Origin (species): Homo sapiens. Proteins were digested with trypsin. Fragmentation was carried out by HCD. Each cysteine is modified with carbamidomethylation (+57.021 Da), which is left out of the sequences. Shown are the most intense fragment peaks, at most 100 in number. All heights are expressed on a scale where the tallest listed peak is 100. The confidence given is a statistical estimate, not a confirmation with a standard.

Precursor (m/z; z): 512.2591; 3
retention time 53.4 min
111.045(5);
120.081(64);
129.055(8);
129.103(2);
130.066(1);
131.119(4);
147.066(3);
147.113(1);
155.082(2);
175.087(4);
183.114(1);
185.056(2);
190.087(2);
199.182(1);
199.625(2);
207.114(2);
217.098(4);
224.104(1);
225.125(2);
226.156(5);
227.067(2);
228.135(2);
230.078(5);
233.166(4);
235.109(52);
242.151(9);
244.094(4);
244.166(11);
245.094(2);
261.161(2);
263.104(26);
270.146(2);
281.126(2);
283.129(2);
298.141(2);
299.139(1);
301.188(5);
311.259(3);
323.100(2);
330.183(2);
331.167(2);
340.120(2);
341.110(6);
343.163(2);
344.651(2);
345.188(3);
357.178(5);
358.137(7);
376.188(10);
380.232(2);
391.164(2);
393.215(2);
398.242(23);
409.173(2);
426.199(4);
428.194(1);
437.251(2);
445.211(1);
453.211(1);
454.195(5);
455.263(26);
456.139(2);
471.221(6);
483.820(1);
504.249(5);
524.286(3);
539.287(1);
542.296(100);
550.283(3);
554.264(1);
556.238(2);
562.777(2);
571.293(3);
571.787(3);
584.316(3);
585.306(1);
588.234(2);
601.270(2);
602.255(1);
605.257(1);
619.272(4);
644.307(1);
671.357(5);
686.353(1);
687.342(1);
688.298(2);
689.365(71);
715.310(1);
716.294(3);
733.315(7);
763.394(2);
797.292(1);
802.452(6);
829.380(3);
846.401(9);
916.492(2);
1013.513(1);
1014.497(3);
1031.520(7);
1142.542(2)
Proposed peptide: DFLQDNLFSGPGPK
Match confidence: near certain
Precursor error: +5.9 ppm
Bonds covered: 12 of 13
Protein's organism: Homo sapiens
Precursor neutral mass: 1533.755 Da
Order not shown by the fragments: D1-F2
Matched peaks: 542.296 y6 | 689.365 y7 | 120.081 F immonium | 235.109 a2 | 455.263 y5 | 263.104 b2 | 398.242 y4 | 244.166 y2 | 376.188 b3 | 242.151 int(LQ) | 846.401 b7 | 1031.520 y10 | 733.315 b6 | 358.137 int(QDN) | 471.221 int(LQDN) | 802.452 y8 | 671.357 y7-H2O | 357.178 int(LQD) | 226.156 y2-H2O | 230.078 int(DN) | 301.188 y3 | 504.249 b4 | 244.094 int(QD) | 619.272 b5 | 233.166 int(FL-CO) | 571.293 y11-H2O^2 | 716.294 b6-NH3 | 524.286 y6-H2O | 1014.497 y10-NH3 | 345.188 y7^2 | 829.380 b7-NH3 | 343.163 int(DNL) | 380.232 y4-H2O | 916.492 y9 | 199.625 y4^2 | 129.103 y1-H2O | 601.270 b5-H2O | 261.161 int(FL) | 155.082 int(GP) | 1142.542 y11-NH3 | 228.135 y5^2 | 245.094 b2-H2O | 393.215 y8-NH3^2 | 715.310 b6-H2O | 1013.513 y10-H2O | 147.113 y1